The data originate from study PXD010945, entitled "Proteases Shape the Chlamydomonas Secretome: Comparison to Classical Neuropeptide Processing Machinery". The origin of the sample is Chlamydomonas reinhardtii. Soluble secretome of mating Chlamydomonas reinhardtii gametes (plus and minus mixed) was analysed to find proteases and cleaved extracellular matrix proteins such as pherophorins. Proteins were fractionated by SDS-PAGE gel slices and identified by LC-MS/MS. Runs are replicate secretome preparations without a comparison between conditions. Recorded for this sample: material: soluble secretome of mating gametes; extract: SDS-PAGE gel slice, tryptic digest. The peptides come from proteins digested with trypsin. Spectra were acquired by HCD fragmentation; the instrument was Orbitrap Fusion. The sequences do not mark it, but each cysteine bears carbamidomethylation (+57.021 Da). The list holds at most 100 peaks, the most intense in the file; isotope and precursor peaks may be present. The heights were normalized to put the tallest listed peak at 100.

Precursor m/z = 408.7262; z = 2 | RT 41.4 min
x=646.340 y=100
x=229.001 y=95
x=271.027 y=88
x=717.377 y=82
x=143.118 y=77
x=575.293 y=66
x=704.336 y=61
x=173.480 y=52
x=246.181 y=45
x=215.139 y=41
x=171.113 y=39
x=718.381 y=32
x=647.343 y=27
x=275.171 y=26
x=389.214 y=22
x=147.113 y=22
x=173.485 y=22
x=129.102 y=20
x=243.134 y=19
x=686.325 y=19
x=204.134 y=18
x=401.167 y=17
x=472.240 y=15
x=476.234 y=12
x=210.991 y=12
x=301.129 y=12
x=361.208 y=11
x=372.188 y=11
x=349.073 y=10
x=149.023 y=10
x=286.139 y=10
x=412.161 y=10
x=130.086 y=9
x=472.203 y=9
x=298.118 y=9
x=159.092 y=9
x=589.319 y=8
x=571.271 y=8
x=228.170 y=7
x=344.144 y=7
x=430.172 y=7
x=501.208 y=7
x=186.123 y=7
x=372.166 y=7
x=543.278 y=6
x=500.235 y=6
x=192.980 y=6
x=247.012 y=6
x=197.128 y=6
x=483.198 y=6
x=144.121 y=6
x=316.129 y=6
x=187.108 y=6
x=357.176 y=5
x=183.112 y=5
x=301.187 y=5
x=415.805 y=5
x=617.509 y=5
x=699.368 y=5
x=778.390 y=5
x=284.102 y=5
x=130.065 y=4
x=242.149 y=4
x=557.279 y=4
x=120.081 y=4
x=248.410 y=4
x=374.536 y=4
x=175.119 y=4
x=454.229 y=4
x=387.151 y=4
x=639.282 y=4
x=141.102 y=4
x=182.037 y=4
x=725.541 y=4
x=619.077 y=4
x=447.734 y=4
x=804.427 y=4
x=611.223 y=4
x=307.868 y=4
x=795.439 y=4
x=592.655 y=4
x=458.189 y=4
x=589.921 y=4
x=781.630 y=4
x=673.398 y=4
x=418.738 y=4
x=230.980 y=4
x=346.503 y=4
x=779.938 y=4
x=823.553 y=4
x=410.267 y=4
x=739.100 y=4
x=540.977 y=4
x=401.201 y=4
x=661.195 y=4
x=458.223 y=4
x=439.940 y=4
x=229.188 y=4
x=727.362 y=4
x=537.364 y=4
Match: VAGLDDVK
Confidence in the match: near certain, 99%
Modifications: none
Matched intensity: 39%
Bond coverage: 7 of 7
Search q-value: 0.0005
Protein match: Regulator of chromosome condensation (CHLRE_17g742200v5, A8JEA7)
Location: 231-238
Precursor neutral mass: 815.438 Da
Order taken from the database: none
Interpreted peaks:
ion	m/z
y1	147.113
y2	246.181
y3	361.208
y4	476.234
y5	589.319
y6	646.340
y7	717.377
b2	171.113
b6	571.271
y1-H2O	129.102
y1-NH3	130.086
y2-H2O	228.170
y4-H2O	458.223
y7-H2O	699.368
a2	143.118
a6	543.278
internal-AGL	242.149
internal-GLD	286.139
internal-LDD	344.144
internal-AGLD	357.176
internal-GLDD	401.167
a2 13C	144.121
y6 13C	647.343
y7 13C	718.381
Another precursor seems to contribute: IEWNAGK/2 at m/z 409.21, with y2 204.134, b2 243.134, y3 275.171, y4 389.214, y5 575.293, y6 704.336